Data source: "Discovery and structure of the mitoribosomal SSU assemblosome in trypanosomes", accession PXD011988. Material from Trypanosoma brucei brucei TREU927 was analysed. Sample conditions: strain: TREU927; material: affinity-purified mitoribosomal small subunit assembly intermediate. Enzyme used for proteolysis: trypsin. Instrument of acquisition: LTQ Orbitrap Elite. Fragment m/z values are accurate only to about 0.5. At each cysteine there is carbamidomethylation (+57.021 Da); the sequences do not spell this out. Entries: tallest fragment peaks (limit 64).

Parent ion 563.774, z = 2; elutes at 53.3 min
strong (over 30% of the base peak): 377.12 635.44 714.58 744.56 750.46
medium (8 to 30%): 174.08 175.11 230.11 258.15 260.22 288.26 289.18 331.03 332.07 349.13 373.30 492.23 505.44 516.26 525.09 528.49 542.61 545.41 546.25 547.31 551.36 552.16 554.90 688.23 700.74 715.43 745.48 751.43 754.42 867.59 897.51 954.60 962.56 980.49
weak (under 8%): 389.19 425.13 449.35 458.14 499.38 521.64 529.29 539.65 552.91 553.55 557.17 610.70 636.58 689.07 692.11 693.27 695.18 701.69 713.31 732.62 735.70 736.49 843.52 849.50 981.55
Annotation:
y2 +LK	260.22
y3 +I	373.30
y5 +N[+0.9840]F	635.44
y6 +D	750.46
y7 +F	897.51
y7^2	449.35
y8 +G	954.60
b3 +DGG	230.11
b4 +F	377.12
b5 +D	492.23
b7 +N[+0.9840]F	754.42
b9 +IL	980.49
b8-18	849.50
b9-18	962.56
a4	349.13
parent-18^2	554.90
y5 iso1	636.58
y6 iso1	751.43
b9 iso1	981.55
Putative peptide: DGGFDN[+0.9840]FILK [0.90]
Modified residues: deamidation on N6
Molecular formula: C52H75N11O17
Share of listed intensity explained: 45%
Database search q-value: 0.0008
Protein match: 39S ribosomal protein L28, mitochondrial (Tb06.4F7.280, Q586A2)
Organism: Trypanosoma brucei
Neutral mass: 1125.533 Da